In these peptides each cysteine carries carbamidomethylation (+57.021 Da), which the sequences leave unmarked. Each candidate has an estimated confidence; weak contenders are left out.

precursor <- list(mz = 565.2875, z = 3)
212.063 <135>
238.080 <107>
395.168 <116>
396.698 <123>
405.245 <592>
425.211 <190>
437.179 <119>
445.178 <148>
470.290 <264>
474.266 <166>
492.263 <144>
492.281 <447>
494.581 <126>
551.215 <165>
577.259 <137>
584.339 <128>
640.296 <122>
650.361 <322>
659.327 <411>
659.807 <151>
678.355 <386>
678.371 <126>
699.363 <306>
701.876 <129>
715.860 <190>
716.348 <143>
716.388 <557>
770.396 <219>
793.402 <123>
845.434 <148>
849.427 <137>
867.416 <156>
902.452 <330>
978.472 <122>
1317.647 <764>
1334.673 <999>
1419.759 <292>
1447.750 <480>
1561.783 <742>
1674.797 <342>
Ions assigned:
- 716.388: y6
- 845.434: y7
- 902.452: y8
- 405.245: b3
- 492.281: b4
- 678.355: b5
- 396.698: b6^2+
- 849.427: b7
- 425.211: b7^2+
- 978.472: b8
- 1334.673: b11
- 1447.750: b12
- 1561.783: b13
- 584.339: y5-17
- 699.363: y6-17
- 474.266: b4-18
- 1317.647: b11-17
- 659.327: b11-17^2+
- 715.860: b12-17^2+
- 650.361: a5
- 1419.759: a12
- 437.179: YSW internal
- 445.178: SWNG internal
Best match: KLYSWNGEDKLINN
Probability: 99%
Other contenders: none
Theoretical neutral mass: 1692.8471 Da | Mass error: -3.8 ppm | Share of listed intensity explained: 75% | Bond coverage: 9 of 13 | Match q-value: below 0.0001 | Observed mass: 1692.841 Da

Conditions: The proteins were cleaved with trypsin.